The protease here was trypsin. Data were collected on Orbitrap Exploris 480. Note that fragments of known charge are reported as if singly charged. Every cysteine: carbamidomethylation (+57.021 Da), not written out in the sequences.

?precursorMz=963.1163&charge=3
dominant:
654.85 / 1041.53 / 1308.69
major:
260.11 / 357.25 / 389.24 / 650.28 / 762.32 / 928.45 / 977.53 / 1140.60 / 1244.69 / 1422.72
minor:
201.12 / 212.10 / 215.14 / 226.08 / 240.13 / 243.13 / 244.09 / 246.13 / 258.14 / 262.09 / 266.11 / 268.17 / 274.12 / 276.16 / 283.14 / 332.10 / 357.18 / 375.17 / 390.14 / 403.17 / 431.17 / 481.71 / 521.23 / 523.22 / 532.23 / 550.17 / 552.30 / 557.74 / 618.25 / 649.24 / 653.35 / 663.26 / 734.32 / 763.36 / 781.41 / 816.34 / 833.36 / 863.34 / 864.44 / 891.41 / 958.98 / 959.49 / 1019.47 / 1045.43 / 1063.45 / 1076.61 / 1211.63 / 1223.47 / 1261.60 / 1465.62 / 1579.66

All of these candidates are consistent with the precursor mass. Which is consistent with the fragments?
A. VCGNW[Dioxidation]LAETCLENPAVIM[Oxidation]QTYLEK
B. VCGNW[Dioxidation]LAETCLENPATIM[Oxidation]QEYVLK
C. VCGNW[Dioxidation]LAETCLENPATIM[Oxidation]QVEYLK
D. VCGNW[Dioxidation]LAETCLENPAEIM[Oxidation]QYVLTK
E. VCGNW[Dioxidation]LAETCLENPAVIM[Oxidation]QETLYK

Choice A, VCGNW[Dioxidation]LAETCLENPAVIM[Oxidation]QTYLEK.

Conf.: 0.90
Assignments: {"int(NP)": 212.10, "int(LE-CO)": 215.14, "int(EN-H2O)": 226.08, "int(LE)": 243.13, "int(EN)": 244.09, "int(CL-CO)": 246.13, "y2-H2O": 258.14, "b2": 260.11, "int(TC)": 262.09, "int(PAV)": 268.17, "int(CL)": 274.12, "y2": 276.16, "int(NPA)": 283.14, "int(CGN)": 332.10, "int(LEN)": 357.18, "int(TCL)": 375.17, "y3": 389.24, "int(GNW[Dioxidation])": 390.14, "int(CLE)": 403.17, "b4": 431.17, "int(CGNW[Dioxidation])": 550.17, "y4": 552.30, "b5": 649.24, "y5": 653.35, "y11++": 654.85, "b6": 762.32, "y6": 781.41, "b7-NH3": 816.34, "b7": 833.36, "y7-CH4SO": 864.44, "y7": 928.45, "y8-CH4SO": 977.53, "y17-NH3++": 1019.47, "y8": 1041.53, "b9-H2O": 1045.43, "b9": 1063.45, "y9-CH4SO": 1076.61, "y9": 1140.60, "y10": 1211.63, "b10": 1223.47, "y11-CH4SO": 1244.69, "y11": 1308.69, "y12": 1422.72, "b12": 1465.62, "b13": 1579.66}